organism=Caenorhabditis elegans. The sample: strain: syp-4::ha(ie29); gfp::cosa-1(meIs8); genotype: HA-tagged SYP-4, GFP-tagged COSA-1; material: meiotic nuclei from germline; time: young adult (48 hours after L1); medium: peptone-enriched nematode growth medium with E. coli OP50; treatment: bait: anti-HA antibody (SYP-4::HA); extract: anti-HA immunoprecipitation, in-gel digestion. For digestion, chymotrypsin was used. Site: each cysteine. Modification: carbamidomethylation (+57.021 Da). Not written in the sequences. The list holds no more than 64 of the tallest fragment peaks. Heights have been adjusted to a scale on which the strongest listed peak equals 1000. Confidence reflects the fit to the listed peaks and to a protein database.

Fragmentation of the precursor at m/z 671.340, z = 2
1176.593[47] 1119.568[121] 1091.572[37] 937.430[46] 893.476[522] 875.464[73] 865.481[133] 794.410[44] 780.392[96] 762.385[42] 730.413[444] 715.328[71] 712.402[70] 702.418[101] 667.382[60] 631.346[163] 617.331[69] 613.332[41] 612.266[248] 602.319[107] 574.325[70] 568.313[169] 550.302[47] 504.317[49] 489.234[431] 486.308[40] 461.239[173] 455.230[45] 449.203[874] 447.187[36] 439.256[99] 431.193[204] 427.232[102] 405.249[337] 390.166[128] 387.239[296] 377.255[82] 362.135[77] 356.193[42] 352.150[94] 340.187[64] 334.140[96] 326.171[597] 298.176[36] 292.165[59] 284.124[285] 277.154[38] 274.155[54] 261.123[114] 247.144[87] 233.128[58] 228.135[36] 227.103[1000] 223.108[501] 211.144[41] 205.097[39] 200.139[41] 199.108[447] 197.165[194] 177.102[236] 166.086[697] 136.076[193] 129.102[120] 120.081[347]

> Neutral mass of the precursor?
The calculation (m/z − 1.00728) × 2 returns 1340.665 Da.

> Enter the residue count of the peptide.
Residues: 11.

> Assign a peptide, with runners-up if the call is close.
1. KYLPEVYPEGF (99%)

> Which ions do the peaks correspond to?
Imm-F at 120.081; Imm-Y at 136.076; y1 at 166.086; internal PE-CO at 199.108; y2-H2O at 205.097; internal LP at 211.144; y2 at 223.108; internal PE at 227.103; internal YP-CO at 233.128; internal YP at 261.123; b2-H2O at 274.155; internal YL at 277.154; internal PEG at 284.124; b2 at 292.165; internal PEV at 326.171; y3-H2O at 334.140; internal LPE at 340.187; y3 at 352.150; a3 at 377.255; b3-H2O at 387.239; internal YPE at 390.166; b3 at 405.249; y4-H2O at 431.193; internal LPEV at 439.256; internal YPEG at 447.187; y4 at 449.203; internal PEVY at 489.234; y5 at 612.266; b5-H2O at 613.332; b5 at 631.346; a6 at 702.418; b6-H2O at 712.402; internal PEVYPE at 715.328; b6 at 730.413; a7 at 865.481; b7-H2O at 875.464; b7 at 893.476; y8 at 937.430; a9 at 1091.572; b9 at 1119.568; b10 at 1176.593

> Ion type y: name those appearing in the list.
y1, y2, y3, y4, y5 and y8.

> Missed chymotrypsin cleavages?
1 altogether: after Y2.